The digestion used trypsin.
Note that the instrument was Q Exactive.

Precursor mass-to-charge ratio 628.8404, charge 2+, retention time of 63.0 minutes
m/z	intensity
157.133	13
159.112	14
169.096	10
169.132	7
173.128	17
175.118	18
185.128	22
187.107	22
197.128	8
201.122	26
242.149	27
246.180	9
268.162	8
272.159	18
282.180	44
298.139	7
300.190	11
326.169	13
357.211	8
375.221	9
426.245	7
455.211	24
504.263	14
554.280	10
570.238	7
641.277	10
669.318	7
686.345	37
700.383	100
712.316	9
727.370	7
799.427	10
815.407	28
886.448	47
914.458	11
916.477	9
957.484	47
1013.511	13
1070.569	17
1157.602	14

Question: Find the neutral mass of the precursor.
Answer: The calculation (m/z − 1.00728) × 2 returns 1255.666 Da.

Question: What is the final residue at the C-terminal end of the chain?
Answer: The residue is lysine (K).

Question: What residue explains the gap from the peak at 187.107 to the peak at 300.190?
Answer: The spacing of 113.083 matches leucine or isoleucine (L/I), whose residue mass is 113.084.

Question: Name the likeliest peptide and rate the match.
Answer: VSLAADPVEEVK (confidence 99%)

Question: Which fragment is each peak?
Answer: internal-LA-CO at 157.133, a2 at 159.112, b2-H2O at 169.096, internal-PV-CO at 169.132, internal-SL-CO at 173.128, internal-LA at 185.128, b2 at 187.107, internal-PV at 197.128, internal-SL at 201.122, y2 at 246.180, internal-SLA at 272.159, b3-H2O at 282.180, b3 at 300.190, internal-PVE at 326.169, y3-H2O at 357.211, y3 at 375.221, internal-PVEE at 455.211, y4 at 504.263, internal-PVEEV at 554.280, y6 at 700.383, y7 at 815.407, y8 at 886.448, y9 at 957.484, y10 at 1070.569, y11 at 1157.602

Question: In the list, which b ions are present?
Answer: b2 and b3.

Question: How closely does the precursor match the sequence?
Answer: Expected m/z 628.8403; deviation +0.2 ppm.

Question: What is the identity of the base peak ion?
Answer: Identity of m/z 700.383: y6 - the last 6 residues (PVEEVK), charge 1+.

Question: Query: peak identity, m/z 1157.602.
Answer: For m/z 1157.602, the assignment is y11: the last 11 residues (SLAADPVEEVK), charge 1+.